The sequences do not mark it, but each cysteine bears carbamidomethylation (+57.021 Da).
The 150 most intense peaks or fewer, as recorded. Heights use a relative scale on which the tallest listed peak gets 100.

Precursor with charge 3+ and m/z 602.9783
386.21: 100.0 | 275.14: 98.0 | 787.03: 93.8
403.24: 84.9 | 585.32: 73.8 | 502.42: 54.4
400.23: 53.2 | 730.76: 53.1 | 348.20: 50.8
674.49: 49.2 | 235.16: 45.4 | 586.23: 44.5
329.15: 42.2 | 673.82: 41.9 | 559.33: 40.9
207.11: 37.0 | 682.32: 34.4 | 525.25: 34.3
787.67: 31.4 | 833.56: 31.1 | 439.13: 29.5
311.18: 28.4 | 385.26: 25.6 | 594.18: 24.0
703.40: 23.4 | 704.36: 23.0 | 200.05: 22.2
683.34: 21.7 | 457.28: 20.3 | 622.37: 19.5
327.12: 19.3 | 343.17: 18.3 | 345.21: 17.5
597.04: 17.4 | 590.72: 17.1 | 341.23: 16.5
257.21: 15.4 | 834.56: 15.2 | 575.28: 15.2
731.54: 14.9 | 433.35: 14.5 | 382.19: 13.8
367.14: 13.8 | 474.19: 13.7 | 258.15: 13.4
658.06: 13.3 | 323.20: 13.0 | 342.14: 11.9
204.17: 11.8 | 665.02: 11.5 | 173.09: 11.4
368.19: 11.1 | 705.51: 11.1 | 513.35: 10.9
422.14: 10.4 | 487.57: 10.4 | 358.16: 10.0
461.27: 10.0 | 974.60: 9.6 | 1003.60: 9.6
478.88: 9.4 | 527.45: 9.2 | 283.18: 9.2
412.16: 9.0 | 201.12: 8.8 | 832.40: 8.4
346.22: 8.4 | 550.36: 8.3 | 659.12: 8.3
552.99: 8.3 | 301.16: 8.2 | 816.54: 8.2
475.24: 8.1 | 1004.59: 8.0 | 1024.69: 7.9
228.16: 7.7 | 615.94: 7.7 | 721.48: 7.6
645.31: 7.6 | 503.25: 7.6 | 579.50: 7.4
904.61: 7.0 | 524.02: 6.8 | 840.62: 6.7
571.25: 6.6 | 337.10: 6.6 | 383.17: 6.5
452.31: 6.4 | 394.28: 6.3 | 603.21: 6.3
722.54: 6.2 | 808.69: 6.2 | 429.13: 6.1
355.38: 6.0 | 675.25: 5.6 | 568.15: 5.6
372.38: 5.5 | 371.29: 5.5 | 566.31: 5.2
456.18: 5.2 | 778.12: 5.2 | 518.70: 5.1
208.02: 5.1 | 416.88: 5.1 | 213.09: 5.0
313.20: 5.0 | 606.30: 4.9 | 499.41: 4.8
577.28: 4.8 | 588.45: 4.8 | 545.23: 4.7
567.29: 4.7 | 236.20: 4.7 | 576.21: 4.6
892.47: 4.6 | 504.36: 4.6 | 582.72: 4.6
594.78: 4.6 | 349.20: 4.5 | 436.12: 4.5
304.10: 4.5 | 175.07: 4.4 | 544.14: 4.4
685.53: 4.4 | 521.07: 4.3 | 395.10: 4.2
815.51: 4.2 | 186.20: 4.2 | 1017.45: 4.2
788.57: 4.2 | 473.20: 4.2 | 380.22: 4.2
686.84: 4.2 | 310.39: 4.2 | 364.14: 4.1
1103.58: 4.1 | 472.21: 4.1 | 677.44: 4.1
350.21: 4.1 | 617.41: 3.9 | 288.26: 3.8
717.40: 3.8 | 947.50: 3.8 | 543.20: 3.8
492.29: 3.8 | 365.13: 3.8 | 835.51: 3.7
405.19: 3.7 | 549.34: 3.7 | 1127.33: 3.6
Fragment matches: 175.07 (y1 +R); 456.18 (y4 +HGS); 585.32 (y5 +E); 682.32 (y6 +P); 527.45 (y10++); 673.82 (y13++ +GVH); 730.76 (y14++ +I); 487.57 (y14+++); 787.03 (y15++ +L); 525.25 (y15+++); 235.16 (b2 +AY); 348.20 (b3 +L); 461.27 (b4 +I); 617.41 (b6 +GV); 1024.69 (b10); 301.16 (y3-H2O); 207.11 (a2); 597.04 (p-H2O+++)
Potential peptides:
  AYLIGVHAQATPEHGSR: 0.99
Modifications: none; Elemental formula: C79H123N25O24; Cleavages seen: 10 of 16; Residues whose order the peaks leave open: A1-Y2, G5-V6, A8-A10, H14-S16

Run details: Sample source (organism): Cutibacterium granulosum DSM 20700. Cleavage enzyme: trypsin. Spectra from Orbitrap Fusion Lumos, fragmentation method CID. MS2 resolution: low (0.5 m/z tolerance).